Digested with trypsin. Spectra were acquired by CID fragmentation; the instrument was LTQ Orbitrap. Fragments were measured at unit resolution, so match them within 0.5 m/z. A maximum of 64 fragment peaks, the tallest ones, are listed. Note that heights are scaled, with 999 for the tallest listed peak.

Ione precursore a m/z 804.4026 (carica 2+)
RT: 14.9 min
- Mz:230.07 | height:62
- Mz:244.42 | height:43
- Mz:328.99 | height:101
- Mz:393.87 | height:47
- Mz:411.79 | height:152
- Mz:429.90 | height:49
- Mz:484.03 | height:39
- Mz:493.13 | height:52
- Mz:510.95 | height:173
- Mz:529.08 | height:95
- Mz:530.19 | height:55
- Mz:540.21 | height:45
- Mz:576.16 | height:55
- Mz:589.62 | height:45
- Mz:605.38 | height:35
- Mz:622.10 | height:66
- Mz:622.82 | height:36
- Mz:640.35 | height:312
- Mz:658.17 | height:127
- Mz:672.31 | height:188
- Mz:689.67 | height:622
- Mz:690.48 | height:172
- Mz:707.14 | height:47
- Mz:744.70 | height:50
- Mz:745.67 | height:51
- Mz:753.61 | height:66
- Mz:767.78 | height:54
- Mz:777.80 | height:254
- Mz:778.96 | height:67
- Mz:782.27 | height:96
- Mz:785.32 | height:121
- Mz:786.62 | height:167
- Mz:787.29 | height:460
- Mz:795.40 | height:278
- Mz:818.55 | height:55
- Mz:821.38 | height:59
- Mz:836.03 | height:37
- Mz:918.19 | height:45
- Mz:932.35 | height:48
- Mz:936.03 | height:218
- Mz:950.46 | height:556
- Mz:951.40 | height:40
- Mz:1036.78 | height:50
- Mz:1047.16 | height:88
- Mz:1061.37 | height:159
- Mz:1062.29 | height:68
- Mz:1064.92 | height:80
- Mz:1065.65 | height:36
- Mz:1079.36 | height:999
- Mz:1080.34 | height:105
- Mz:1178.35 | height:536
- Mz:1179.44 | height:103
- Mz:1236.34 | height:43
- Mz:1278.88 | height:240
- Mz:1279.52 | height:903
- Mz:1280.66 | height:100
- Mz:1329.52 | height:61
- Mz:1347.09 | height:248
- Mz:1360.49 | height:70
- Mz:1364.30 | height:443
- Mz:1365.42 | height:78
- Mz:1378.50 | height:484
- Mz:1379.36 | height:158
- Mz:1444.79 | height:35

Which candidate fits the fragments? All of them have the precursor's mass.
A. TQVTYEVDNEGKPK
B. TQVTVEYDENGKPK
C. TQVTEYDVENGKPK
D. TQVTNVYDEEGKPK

B = TQVTVEYDENGKPK. Matching b and y ions: 19 for A, 24 for B, 17 for C and 15 for D.

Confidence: very strong, 99%
Explained peaks: y9+ (1079.36), y11+ (1279.52), y12++ (689.67), y8+ (950.46), y10+ (1178.35), y12+ (1378.50), y7+ (787.29), b12+ (1364.30), y11++ or b6-H2O+ (640.35), precursor-H2O++ (795.40), y6+ (672.31), b5-H2O+ (510.95), y9-H2O+ (1061.37), y12+ iso1 (1379.36), b6+ (658.17), y9+ iso1 (1080.34), b3+ (328.99), y11+ iso1 (1280.66), b5+ (529.08), b9-H2O+ (1047.16), b12+ iso1 (1365.42), y12-H2O+ (1360.49), b2+ (230.07), b7+ (821.38), b4+ (429.90), y8-H2O+ (932.35), y10++ (589.62), b8-H2O+ (918.19), y9++ (540.21), b11+ (1236.34), y8+ iso1 (951.40)